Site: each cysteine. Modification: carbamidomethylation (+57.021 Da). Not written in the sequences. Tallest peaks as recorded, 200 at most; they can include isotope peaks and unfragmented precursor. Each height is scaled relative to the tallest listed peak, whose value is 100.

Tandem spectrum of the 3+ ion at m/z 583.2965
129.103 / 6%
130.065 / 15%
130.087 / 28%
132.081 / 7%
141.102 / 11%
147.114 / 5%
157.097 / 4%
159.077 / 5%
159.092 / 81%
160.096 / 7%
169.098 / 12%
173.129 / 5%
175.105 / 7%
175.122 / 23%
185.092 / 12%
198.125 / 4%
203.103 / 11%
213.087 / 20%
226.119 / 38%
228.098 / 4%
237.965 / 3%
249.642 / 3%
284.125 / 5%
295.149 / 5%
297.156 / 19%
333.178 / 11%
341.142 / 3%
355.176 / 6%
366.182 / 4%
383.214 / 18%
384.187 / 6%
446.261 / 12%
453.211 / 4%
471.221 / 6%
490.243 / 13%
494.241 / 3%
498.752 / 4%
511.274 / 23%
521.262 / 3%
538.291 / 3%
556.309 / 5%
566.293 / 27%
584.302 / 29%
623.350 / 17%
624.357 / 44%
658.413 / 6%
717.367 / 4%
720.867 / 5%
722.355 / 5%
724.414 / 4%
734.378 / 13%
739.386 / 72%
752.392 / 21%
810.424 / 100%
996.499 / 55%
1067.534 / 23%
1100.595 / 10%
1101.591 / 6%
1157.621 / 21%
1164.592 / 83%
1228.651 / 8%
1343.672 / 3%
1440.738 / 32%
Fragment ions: 175.122 (y1) | 383.214 (y3) | 511.274 (y4) | 624.357 (y5) | 739.386 (y6) | 810.424 (y7) | 996.499 (y8) | 498.752 (y8^2) | 1067.534 (y9) | 1164.592 (y10) | 226.119 (b2) | 297.156 (b3) | 384.187 (b4) | 471.221 (b5) | 752.392 (b8) | 295.149 (y2-NH3) | 494.241 (y4-NH3) | 722.355 (y6-NH3) | 490.243 (y8-NH3^2) | 717.367 (y13-H2O^2) | 366.182 (b4-H2O) | 453.211 (b5-H2O) | 566.293 (b6-H2O) | 734.378 (b8-H2O) | 198.125 (a2) | 141.102 (PA-CO internal) | 159.077 (AS internal) | 169.098 (PA internal) | 355.176 (PAW internal) | 159.092 (Imm-W) | 160.096 (Imm-W M+1)
Leading candidate: PQASSLPAWADLQAHR, 0.90
Mods: none
Chemical formula: C77H118N24O23
Calculated monoisotopic mass: 1746.8802 Da
Error: -7.1 ppm
Intensity explained: 70%
Backbone bonds with an ion: 13 of 15
Precursor neutral mass: 1746.868 Da
Residues the ladder does not order: P1-Q2, A14-H15

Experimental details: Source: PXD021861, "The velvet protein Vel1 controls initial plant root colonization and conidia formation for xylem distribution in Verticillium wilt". The sample material stems from Verticillium dahliae JR2. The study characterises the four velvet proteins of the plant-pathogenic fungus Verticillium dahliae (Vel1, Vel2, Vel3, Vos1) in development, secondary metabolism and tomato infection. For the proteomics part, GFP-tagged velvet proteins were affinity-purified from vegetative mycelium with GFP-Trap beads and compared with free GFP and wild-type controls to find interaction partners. Mycelium grown 72 h in potato dextrose medium; lysate GFP-Trap pull-down, glycine elution, chloroform-methanol precipitation, RapiGest, trypsin digestion, StageTip cleanup; nanoLC on PepMap C18 50 cm column, Q Exactive HF, HCD, label-free quantification. Cleaved with trypsin. Which instrument? Q Exactive HF. Multiply charged fragments may be listed at their singly charged m/z, since the data were charge-deconvoluted.